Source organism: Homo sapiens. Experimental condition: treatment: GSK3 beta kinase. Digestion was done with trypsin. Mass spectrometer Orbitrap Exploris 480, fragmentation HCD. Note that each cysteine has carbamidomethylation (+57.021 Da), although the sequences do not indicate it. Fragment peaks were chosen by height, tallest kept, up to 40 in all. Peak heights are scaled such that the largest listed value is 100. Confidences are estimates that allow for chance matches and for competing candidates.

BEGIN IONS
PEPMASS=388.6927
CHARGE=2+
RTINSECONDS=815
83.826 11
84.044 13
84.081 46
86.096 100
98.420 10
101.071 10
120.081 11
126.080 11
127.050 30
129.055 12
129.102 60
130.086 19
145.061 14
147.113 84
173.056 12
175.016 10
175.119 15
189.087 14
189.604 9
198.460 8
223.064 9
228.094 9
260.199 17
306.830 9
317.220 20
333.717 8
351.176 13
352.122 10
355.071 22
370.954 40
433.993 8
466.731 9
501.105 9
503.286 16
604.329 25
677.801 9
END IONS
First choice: GDTDAGLK
How sure: very high, 99%
Molecular formula: C31H53N9O14
Backbone bonds with an ion: 5 of 7
Precursor neutral mass: 775.371 Da
Cleavage: one end was not made by the enzyme
Order not shown by the fragments: G1-D2, D4-A5
Labelled peaks:
mz,ion
84.081,immonium K-NH3
86.096,immonium L/I
129.102,y1-H2O
130.086,y1-NH3
145.061,a2
147.113,y1
173.056,b2
260.199,y2
317.220,y3
351.176,y7-H2O++
503.286,y5
604.329,y6